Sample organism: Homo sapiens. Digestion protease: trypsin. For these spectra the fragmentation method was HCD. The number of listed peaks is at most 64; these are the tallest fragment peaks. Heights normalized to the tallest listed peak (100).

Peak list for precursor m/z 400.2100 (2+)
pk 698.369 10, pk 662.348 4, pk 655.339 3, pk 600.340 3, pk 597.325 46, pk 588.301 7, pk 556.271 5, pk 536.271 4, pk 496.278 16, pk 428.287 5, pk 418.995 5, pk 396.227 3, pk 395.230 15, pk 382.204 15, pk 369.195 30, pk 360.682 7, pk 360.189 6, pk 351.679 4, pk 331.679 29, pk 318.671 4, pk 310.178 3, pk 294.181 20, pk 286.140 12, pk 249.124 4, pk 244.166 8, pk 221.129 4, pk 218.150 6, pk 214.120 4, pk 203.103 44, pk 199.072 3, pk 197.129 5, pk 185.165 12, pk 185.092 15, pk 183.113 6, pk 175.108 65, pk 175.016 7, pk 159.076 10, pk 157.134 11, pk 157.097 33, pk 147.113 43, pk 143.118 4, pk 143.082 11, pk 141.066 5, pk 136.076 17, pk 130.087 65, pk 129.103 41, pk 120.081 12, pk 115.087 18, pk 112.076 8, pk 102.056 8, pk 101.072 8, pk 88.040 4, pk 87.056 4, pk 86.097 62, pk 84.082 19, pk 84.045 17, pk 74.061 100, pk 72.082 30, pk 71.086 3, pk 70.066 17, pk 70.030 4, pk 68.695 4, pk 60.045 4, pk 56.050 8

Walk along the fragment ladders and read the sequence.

Given a precursor m/z of 400.2100 and a charge of 2+, the neutral mass equals 798.405 Da.

y ions, from the C-terminus, starting at water plus a proton (19.018):
y1 147.113: +128.095 = K
y2 294.181: +147.068 = F
y3 395.230: +101.049 = T
y4 496.278: +101.048 = T
y5 597.325: +101.047 = T
y6 698.369: +101.044 = T
Mass difference, last y ion to MH+: 101.04 = T

The matched sequence, TTTTTFK, has a theoretical mass of 798.412 Da.

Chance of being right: 90%
Peaks accounted for: 74.061 is a(1), 84.082 is immonium K-NH3, 120.081 is immonium F, 129.103 is y(1)-H2O, 130.087 is y(1)-NH3, 147.113 is y(1), 175.108 is a(2), 185.092 is b(2)-H2O, 203.103 is b(2), 221.129 is int(TF-CO), 249.124 is int(TF), 286.140 is b(3)-H2O, 294.181 is y(2), 395.230 is y(3), 496.278 is y(4), 597.325 is y(5), 698.369 is y(6)